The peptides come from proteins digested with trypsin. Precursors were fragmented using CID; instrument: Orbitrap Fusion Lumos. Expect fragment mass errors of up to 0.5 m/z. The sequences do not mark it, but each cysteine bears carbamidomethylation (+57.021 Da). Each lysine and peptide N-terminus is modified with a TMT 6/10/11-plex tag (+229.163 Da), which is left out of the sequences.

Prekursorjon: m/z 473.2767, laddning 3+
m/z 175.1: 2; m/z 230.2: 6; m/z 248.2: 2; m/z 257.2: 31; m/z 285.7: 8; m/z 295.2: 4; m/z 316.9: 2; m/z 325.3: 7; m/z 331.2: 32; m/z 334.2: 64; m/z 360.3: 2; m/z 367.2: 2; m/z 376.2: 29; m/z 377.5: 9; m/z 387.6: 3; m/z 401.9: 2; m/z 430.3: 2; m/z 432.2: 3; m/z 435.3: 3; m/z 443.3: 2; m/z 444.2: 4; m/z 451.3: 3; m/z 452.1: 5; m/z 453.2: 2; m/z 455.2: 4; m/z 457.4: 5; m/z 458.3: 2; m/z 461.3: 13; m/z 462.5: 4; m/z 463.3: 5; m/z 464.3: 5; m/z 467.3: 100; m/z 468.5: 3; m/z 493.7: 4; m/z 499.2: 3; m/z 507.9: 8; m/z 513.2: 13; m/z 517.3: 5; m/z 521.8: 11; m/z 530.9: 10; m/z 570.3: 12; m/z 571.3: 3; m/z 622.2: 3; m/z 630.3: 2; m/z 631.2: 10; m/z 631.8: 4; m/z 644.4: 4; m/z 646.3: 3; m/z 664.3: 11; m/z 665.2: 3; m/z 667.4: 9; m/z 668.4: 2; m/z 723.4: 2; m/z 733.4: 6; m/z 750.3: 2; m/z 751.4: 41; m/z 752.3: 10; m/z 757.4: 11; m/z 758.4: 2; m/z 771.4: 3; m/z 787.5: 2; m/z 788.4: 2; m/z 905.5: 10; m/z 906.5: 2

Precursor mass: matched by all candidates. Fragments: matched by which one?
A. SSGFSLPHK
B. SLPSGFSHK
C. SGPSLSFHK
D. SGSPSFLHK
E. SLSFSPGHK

Result: E, SLSFSPGHK.

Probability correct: 99%
Assigned peaks: [(376.2, "y1"), (513.2, "y2"), (257.2, "y2 2+"), (570.3, "y3"), (285.7, "y3 2+"), (667.4, "y4"), (334.2, "y4 2+"), (377.5, "y5 2+"), (451.3, "y6 2+"), (430.3, "b2"), (517.3, "b3"), (664.3, "b4"), (751.4, "b5"), (905.5, "b7"), (521.8, "b8 2+"), (733.4, "b5-H2O"), (467.3, "p-H2O 3+"), (571.3, "y3 13C"), (665.2, "b4 13C"), (668.4, "y4 13C"), (752.3, "b5 13C"), (906.5, "b7 13C")]